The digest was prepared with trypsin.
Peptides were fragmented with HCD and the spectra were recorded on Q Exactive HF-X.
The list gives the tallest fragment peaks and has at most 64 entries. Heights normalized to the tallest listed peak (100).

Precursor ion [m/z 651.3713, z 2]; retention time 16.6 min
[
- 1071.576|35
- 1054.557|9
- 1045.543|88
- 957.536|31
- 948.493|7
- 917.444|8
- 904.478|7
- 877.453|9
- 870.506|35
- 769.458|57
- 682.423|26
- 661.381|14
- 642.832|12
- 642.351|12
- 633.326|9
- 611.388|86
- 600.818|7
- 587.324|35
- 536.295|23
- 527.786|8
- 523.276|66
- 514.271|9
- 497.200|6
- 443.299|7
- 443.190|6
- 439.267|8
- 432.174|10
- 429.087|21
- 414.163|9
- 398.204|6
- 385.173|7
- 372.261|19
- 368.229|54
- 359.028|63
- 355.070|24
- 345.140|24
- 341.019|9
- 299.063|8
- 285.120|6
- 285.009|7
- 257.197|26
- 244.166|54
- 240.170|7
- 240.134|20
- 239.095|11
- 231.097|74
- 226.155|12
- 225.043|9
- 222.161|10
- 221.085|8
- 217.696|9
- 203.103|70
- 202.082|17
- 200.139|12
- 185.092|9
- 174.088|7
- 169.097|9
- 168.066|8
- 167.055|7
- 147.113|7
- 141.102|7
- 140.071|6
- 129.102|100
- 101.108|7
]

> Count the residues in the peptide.
Residue count: 12.

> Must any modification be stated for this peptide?
No, nothing to report.

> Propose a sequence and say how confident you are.
KKPATDGMAVRK
ID confidence: 99%

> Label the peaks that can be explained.
101.108 -> a1; 129.102 -> y1-H2O; 147.113 -> y1; 240.170 -> b2-NH3; 257.197 -> b2; 514.271 -> y10-H2O++; 523.276 -> y10++; 587.324 -> y11++; 661.381 -> y6; 877.453 -> y8; 948.493 -> y9; 1045.543 -> y10
Probably mixed in: TENSTSAPAAKPK (2+), giving 231.097 -> b2; 244.166 -> y2; 345.140 -> b3; 372.261 -> y3; 432.174 -> b4; 443.299 -> y4; 611.388 -> y6; 682.423 -> y7; 769.458 -> y8; 870.506 -> y9; 957.536 -> y10; 1071.576 -> y11